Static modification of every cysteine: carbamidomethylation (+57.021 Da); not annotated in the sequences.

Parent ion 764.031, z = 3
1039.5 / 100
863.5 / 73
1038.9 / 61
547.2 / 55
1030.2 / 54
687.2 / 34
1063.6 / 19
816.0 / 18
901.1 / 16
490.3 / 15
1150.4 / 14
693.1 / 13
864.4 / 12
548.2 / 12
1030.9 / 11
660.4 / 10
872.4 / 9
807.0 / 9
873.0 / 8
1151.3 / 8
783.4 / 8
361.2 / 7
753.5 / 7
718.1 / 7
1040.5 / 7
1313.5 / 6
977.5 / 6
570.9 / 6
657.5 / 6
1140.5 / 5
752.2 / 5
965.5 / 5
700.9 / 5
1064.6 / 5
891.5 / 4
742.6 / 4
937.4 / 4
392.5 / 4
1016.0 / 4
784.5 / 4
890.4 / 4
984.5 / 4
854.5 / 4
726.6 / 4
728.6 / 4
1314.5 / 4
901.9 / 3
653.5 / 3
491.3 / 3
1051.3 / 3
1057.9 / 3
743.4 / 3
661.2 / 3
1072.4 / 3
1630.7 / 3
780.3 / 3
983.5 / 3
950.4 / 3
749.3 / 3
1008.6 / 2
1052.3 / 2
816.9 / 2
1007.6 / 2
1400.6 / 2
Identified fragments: 361.2 (y_3); 490.3 (y_4); 547.2 (y_5); 660.4 (y_6); 890.4 (y_8); 977.5 (y_9); 1140.5 (y_10); 570.9 (y_10(2+)); 742.6 (y_13(2+)); 1038.9 (y_18(2+)); 1051.3 (b_9); 1150.4 (b_10); 1313.5 (b_11); 657.5 (b_11(2+)); 1400.6 (b_12); 700.9 (b_12(2+)); 1630.7 (b_14); 816.0 (b_14(2+)); 901.1 (b_16(2+)); 965.5 (b_17(2+)); 1016.0 (b_18(2+)); 1072.4 (b_19(2+)); 1030.2 (y_18-18(2+)); 863.5 (b_15-18(2+)); 1063.6 (b_19-18(2+)); 807.0 (b_14-18(2+) or b_7); 872.4 (b_15(2+) or y_8-18); 491.3 (y_4 M+1); 548.2 (y_5 M+1); 661.2 (y_6 M+1); 1052.3 (b_9 M+1); 1151.3 (b_10 M+1); 1314.5 (b_11 M+1)
Putative IDs: {"NVPFFSDEDVYSETLGETIK": "confident, 99%"}
Elemental formula: C103H152N22O37
Monoisotopic mass: 2289.0689 Da
Explained intensity: 62%
Bond coverage: 12 of 19
Observed mass: 2289.071 Da
Order taken from the database: N1-V2, P3-D7, E8-D9, E13-T14

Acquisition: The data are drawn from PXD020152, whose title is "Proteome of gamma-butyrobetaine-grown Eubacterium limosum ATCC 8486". Sample species: Eubacterium limosum. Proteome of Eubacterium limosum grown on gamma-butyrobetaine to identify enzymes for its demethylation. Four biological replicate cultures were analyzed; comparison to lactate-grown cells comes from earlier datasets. Conditions of this sample: strain: ATCC 8486; genome: CP019962.1; material: cells; treatment: gamma-butyrobetaine as growth substrate; dose: 50 mM; medium: defined anaerobic low salt medium. Proteins were subjected to digestion with trypsin. Instrument | Orbitrap Fusion. Expect fragment mass errors of up to 0.5 m/z.